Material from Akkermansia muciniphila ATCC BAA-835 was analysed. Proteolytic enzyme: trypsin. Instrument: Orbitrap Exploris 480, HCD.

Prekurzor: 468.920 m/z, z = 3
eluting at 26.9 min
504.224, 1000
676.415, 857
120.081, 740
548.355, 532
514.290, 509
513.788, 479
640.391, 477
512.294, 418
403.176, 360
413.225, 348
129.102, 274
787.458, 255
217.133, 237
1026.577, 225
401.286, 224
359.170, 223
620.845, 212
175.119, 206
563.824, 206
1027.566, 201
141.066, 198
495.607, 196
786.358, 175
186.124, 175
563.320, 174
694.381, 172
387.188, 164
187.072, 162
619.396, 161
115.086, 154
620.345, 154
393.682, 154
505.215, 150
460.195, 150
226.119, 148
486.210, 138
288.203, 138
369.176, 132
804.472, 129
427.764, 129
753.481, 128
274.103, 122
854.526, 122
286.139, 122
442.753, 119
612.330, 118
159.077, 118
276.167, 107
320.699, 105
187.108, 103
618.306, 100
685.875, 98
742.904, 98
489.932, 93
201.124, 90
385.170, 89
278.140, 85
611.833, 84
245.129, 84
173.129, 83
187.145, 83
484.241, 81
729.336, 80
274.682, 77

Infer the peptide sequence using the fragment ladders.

The precursor is at m/z 468.920, its charge is 3+, and its neutral mass is 1403.738 Da.

Here is the y series, read from the C-terminus and starting from water plus a proton (19.018):
y1 175.119: +156.101 = R
y2 288.203: +113.084 = L/I
y3 401.286: +113.083 = L/I
y4 548.355: +147.069 = F
y5 619.396: +71.041 = A
y6 676.415: +57.019 = G
y7 804.472: +128.057 = Q
Going from the last y ion to the whole peptide (MH+): 600.27 = a stretch of undetermined residues

With a proton (1.007) as the starting point, the b ladder from the N-terminus reads:
b ion 403.176: +402.169 = a stretch of undetermined residues
b ion 504.224: +101.048 = T
b ion 729.336: +225.112 = maybe P + Q; order not shown
b ion 786.358: +57.022 = G

b 504.224 plus y 804.472 differs from the neutral mass plus two protons by 97.06 = P

These steps get as far as [402.169 Da]TPQGAFLLR, leaving the gaps open. Leu and Ile weigh the same, so both are written L.

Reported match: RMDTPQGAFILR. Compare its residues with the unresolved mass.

402.169: RMD, 402.169 by calculation
Whole peptide: calculated 1403.734 Da, measured 1403.738.

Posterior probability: 99%
Identified fragments: Imm-F 120.081 | y1 175.119 | int. PQ 226.119 | y4²⁺ 274.682 | y2 288.203 | b3-H2O 385.170 | b7²⁺ 393.682 | y3 401.286 | b3 403.176 | y8-NH3²⁺ 442.753 | b4-H2O 486.210 | b4 504.224 | y4 548.355 | y5 619.396 | y6 676.415 | b6 729.336 | b7 786.358 | y7 804.472
Probable co-eluting peptide: ADVTPFNVGDTIKVHTR (4+, m/z 468.25): b2 187.072 | y2 276.167 | b3 286.139 | b4 387.188 | y3 413.225 | b5 484.241 | y4 512.294 | y5 640.391 | y7 854.526